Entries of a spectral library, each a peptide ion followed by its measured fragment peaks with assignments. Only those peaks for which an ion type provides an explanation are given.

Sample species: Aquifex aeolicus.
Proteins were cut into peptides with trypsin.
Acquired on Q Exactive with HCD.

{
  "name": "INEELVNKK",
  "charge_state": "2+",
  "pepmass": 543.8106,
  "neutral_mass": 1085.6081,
  "productMz": [859.494, 601.404, 973.531, 730.443, 487.272, 228.134],
  "RelativeIntensity": [1000, 832, 773, 669, 583, 564],
  "ann": ["y7", "y5", "y8", "y6", "y8^2", "b2"]
}
Confidence: 99%